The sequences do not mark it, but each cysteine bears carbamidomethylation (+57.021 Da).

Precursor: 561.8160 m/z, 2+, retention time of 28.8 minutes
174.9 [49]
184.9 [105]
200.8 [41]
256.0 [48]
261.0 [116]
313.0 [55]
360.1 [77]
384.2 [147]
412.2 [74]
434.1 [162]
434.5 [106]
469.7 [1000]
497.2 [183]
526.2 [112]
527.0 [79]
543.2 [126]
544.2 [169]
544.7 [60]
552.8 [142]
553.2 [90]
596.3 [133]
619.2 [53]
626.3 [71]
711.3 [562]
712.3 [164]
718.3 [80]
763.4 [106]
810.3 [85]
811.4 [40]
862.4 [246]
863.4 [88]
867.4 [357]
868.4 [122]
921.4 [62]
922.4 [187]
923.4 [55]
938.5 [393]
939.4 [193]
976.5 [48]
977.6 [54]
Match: ALAGVDVHVNK (99%)
Modified residues: none
Monoisotopic mass: 1121.6193 Da
Error: -1.7 ppm
Ions assigned:
174.9 [49] = unknown
184.9 [105] = b2
200.8 [41] = unknown
256.0 [48] = b3
261.0 [116] = y2
313.0 [55] = b4
360.1 [77] = y3
384.2 [147] = a5
412.2 [74] = b5
434.1 [162] = y8^2+
434.5 [106] = unknown
469.7 [1000] = y9^2+
497.2 [183] = y4
526.2 [112] = y10^2+
527.0 [79] = unknown
543.2 [126] = unknown
544.2 [169] = unknown
544.7 [60] = unknown
552.8 [142] = precursor-H2O^2+
553.2 [90] = unknown
596.3 [133] = y5
619.2 [53] = unknown
626.3 [71] = b7
711.3 [562] = y6
712.3 [164] = y6 M+1
718.3 [80] = unknown
763.4 [106] = b8
810.3 [85] = y7
811.4 [40] = y7 M+1
862.4 [246] = b9
863.4 [88] = b9 M+1
867.4 [357] = y8
868.4 [122] = y8 M+1
921.4 [62] = y9-NH3
922.4 [187] = unknown
923.4 [55] = unknown
938.5 [393] = y9
939.4 [193] = y9 M+1
976.5 [48] = b10
977.6 [54] = unknown

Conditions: The sample was prepared from Rhizobium cf. leguminosarum. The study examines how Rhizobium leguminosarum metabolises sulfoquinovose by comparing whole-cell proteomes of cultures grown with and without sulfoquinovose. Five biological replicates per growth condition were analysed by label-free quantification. Whole-cell lysates in SDS buffer, acetone precipitation, urea/thiourea resuspension, TCEP reduction, chloroacetamide alkylation, overnight trypsin digestion, C18 StageTip cleanup; label-free DDA on LTQ Orbitrap Elite. Enzyme: trypsin. For these measurements the instrument was LTQ Orbitrap Elite and fragmentation was done by CID. Low-resolution MS/MS; allow 0.5 m/z on fragment masses.